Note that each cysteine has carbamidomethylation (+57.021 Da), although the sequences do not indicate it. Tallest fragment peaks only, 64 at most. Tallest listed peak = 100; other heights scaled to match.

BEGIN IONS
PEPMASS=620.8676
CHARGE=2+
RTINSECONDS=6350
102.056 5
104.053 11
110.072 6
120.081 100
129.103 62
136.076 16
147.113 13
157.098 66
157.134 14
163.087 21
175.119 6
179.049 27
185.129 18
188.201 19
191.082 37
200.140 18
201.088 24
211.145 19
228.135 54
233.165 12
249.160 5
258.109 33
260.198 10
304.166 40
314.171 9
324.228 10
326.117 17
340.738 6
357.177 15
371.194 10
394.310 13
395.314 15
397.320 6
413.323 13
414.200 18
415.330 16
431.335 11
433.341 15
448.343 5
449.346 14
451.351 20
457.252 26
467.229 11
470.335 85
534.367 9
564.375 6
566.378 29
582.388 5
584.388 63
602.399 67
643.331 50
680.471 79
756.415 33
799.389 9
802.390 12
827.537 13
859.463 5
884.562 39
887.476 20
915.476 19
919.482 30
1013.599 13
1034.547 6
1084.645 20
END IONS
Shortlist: {"(carb)-LAEGFPLPLLK": "99%"}
PTMs: carbamylation on the N-terminus
Chemical formula: C60H97N13O15
Theoretical neutral mass: 1239.7227 Da
Precursor mass error: -1.7 ppm
Explained intensity: 47%
Bonds covered: 8 of 10
Protein's organism: Homo sapiens
Precursor neutral mass: 1239.721 Da
Residues whose order the peaks leave open: P6-L7, P8-L9
Annotation:
- 120.081: imm(F)
- 470.335: y(4)
- 680.471: y(6)
- 157.098: b(1)
- 129.103: a(1)
- 228.135: b(2)
- 884.562: y(8)
- 258.109: internal-AEG
- 201.088: internal-AE
- 1084.645: y(10)
- 211.145: internal-PL
- 414.200: b(4)
- 200.140: a(2)
- 357.177: b(3)
- 1013.599: y(9)
- 827.537: y(7)
- 147.113: y(1)
- 260.198: y(2)
- 324.228: internal-LPL
- 534.367: internal-PLPLL
- 340.738: y(6) 2+
- 102.056: imm(E)

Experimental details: The sample was taken from Homo sapiens. Sample details: material: kidney tissue; method: LC-MS/MS, Q Exactive HF. Proteins were subjected to digestion with trypsin. Fragmented by HCD.